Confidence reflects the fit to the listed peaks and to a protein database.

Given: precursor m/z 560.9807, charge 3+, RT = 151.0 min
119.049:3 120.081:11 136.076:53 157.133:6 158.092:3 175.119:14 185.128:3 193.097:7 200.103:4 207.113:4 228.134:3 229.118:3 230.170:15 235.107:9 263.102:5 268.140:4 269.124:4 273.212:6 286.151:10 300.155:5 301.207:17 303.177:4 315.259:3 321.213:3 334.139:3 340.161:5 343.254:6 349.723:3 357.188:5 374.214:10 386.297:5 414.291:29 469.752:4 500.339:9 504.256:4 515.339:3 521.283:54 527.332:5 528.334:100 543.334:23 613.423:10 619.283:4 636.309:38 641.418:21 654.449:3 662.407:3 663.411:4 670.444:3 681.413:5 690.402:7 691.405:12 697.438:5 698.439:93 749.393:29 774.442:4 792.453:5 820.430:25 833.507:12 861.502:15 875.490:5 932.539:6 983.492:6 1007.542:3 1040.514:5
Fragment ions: 175.12 (y1 +R), 303.18 (y2 +Q), 374.21 (y3 +A), 521.28 (y4 +F), 636.31 (y5 +D), 749.39 (y6 +L), 820.43 (y7 +A), 983.49 (y8 +Y), 1040.51 (y9 +G), 301.21 (b1 +[+229.1629]-A), 414.29 (b2 +L), 528.33 (b3 +N), 641.42 (b4 +L), 698.44 (b5 +G), 861.50 (b6 +Y), 932.54 (b7 +A), 158.09 (y1-NH3), 286.15 (y2-NH3), 357.19 (y3-NH3), 504.26 (y4-NH3), 619.28 (y5-NH3), 681.41 (b5-NH3), 273.21 (a1), 386.30 (a2), 500.34 (a3), 613.42 (a4), 670.44 (a5), 833.51 (a6), 157.13 (internal-AL-CO), 185.13 (internal-AL), 200.10 (internal-AQ), 207.11 (internal-YA-CO), 228.13 (internal-LN), 229.12 (internal-LD), 235.11 (internal-YA), 263.10 (internal-DF), 300.16 (internal-ALD), 334.14 (internal-DFA), 120.08 (immonium F), 136.08 (immonium Y), 230.17 (intact tag)
Rank 1: [+229.1629]-ALNLGYALDFAQR, 99%
Modifications: a TMT 6/10/11-plex tag on the N-terminus; Elemental formula: C74[13C]4H122N19[15N]O21; Monoisotopic mass: 1679.9198 Da; Precursor mass error: +0.3 ppm; Explained intensity: 84%; Cleavages seen: 12 of 12; Observed mass: 1679.920 Da; Stretches of unproven order: none

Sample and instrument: The sample analysed here came from Sus scrofa domesticus. Sample details: material: lung tissue; tmt mix: control and hydrogen sulfide inhalation lung samples; fraction: fraction 4. Proteolysis: trypsin. Peptides were fragmented with HCD and the spectra were recorded on Orbitrap Fusion Lumos.